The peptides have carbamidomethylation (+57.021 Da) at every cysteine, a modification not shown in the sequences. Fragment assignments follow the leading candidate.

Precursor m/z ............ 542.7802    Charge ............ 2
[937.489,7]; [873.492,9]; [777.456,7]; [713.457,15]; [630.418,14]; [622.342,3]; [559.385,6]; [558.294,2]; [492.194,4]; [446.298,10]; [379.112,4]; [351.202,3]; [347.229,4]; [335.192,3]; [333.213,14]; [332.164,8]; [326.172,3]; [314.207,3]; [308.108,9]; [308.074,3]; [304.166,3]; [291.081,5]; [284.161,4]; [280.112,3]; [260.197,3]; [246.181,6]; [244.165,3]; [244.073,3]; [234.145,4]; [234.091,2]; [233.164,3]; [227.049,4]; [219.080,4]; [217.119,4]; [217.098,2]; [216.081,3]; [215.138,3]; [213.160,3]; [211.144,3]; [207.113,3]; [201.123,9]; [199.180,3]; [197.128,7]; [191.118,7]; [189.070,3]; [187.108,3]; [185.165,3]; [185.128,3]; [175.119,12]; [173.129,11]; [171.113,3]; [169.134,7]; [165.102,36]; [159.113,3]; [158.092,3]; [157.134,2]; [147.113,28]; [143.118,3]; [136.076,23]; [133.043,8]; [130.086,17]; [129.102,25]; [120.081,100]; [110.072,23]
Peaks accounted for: 147.113 [y1 +K]; 246.181 [y2 +V]; 333.213 [y3 +S]; 446.298 [y4 +L]; 559.385 [y5 +L]; 630.418 [y6 +A]; 777.456 [y7 +M[+15.9949]]; 937.489 [y8 +C]; 308.108 [b2 +FC]; 129.102 [y1-H2O]; 130.086 [y1-NH3]; 215.138 [y4-NH3 2+]; 713.457 [y7-CH4SO]; 873.492 [y8-CH4SO]; 280.112 [a2]; 157.134 [int AL-CO]; 159.113 [int SV-CO]; 173.129 [int LS-CO]; 185.128 [int AL]; 187.108 [int SV]; 201.123 [int LS]; 219.080 [int M[+15.9949]A]; 308.074 [int CM[+15.9949]]; 314.207 [int LLS]; 332.164 [int M[+15.9949]AL]; 379.112 [int CM[+15.9949]A]; 492.194 [int CM[+15.9949]AL]; 120.081 [Imm-F]; 133.043 [Imm-C(cam)]
Candidates, best first:
1) FCM[+15.9949]ALLSVK: 99%
Elemental formula: C48H81N11O13S2
Matched intensity: 63%
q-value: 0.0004
Precursor neutral mass: 1083.546 Da

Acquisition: Species listed for the study: Spodoptera frugiperda and Trichoplusia ni. Conditions of this sample: strain: Sf21; material: cells; extract: tryptic peptides, high pH reversed-phase prefractionated; method: MaxQuant Andromeda peak list, HCD FTMS. Proteins were proteolysed with trypsin. These are deconvoluted peaks, so an ion of higher charge, the precursor included, can appear at its 1+ m/z.